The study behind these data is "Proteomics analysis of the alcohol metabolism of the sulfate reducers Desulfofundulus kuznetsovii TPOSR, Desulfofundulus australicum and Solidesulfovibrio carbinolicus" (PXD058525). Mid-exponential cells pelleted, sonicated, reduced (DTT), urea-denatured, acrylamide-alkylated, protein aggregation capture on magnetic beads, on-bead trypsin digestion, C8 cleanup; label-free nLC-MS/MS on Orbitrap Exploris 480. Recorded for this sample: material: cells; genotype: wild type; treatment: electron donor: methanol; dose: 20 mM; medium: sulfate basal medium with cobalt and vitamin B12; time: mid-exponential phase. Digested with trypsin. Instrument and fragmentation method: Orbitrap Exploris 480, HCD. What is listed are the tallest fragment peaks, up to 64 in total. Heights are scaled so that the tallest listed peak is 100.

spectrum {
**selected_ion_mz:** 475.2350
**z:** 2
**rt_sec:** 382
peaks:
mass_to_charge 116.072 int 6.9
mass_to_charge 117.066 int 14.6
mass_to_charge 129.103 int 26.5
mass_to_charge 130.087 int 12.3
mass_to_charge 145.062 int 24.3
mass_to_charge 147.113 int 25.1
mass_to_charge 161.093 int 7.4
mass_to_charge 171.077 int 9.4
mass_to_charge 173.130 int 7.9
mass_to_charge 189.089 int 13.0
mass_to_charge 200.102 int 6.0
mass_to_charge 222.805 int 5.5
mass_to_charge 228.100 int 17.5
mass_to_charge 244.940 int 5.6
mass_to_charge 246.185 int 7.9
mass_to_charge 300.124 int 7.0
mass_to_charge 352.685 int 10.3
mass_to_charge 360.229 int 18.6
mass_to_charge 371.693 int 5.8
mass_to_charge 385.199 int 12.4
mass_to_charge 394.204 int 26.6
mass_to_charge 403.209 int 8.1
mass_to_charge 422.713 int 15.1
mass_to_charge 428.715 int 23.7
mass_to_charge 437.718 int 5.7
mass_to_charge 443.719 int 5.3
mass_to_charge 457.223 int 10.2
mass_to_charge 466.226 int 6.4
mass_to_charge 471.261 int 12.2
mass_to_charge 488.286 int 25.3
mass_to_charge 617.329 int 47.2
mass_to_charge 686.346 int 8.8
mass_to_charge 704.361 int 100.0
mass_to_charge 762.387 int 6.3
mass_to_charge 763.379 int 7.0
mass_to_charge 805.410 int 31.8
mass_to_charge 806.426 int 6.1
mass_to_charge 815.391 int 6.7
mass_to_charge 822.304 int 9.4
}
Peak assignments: 147.113: y1; 246.185: y2; 360.229: y3; 488.286: y4; 617.329: y5; 704.361: y6; 352.685: y6^2+; 805.410: y7; 403.209: y7^2+; 145.062: b2; 129.103: y1-H2O; 130.087: y1-NH3; 471.261: y4-NH3; 686.346: y6-H2O; 394.204: y7-H2O^2+; 437.718: y8-H2O^2+; 228.100: b3-H2O; 117.066: a2; 466.226: p-H2O^2+; 161.093: internal ST-CO; 171.077: internal ST-H2O; 189.089: internal ST
Top hit: GSTSEQNVK
Posterior probability: 99%
Could also be: none in contention
PTMs: none
Chemical formula: C37H64N12O17
Calculated monoisotopic mass: 948.4512 Da
Precursor mass error: +4.4 ppm
Share of listed intensity explained: 76%
Bond coverage: 7 of 8
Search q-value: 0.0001
From protein: Amino acid ABC transporter substrate-binding protein (C3Y92_19265, A0A4P6HPM8)
Location: 149-157
Precursor neutral mass: 948.455 Da
Order not fixed by the main ion series: G1-S2